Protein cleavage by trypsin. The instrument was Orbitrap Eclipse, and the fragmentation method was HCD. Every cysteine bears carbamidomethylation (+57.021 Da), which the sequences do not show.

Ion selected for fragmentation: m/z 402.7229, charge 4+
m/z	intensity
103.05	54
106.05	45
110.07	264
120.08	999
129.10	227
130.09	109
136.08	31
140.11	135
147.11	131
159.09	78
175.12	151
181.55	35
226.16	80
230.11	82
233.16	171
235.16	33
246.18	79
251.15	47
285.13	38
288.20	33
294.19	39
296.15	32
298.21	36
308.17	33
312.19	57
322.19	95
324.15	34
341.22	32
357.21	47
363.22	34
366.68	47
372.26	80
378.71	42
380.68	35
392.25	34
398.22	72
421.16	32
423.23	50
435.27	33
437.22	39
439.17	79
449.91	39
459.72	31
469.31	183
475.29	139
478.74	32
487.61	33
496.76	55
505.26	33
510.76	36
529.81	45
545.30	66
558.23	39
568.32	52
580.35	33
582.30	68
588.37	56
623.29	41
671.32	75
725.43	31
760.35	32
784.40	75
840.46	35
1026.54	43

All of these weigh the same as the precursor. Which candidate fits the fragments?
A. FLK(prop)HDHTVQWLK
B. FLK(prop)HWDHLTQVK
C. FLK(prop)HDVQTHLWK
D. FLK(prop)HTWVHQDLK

B
The number of matched b and y ions is 5 for A, 12 for B, 5 for C and 5 for D.

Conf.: highly likely
Assignments:
m/z 110.07: immonium H
m/z 120.08: immonium F
m/z 129.10: y1-H2O
m/z 130.09: y1-NH3
m/z 147.11: y1
m/z 159.09: immonium W
m/z 230.11: TQ internal
m/z 233.16: a2
m/z 246.18: y2
m/z 251.15: HL internal
m/z 294.19: K(prop)H-CO internal
m/z 296.15: HW-CO internal
m/z 298.21: LK(prop) internal
m/z 322.19: K(prop)H internal
m/z 324.15: HW internal
m/z 357.21: y3-NH3
m/z 363.22: y6²⁺
m/z 398.22: precursor-H2O⁴⁺
m/z 435.27: LK(prop)H internal
m/z 439.17: HWD internal
m/z 449.91: y10³⁺
m/z 475.29: y4
m/z 487.61: y11³⁺
m/z 505.26: y8-NH3²⁺
m/z 510.76: b7²⁺
m/z 582.30: y9²⁺
m/z 588.37: y5
m/z 623.29: K(prop)HWD internal
m/z 725.43: y6
m/z 840.46: y7
m/z 1026.54: y8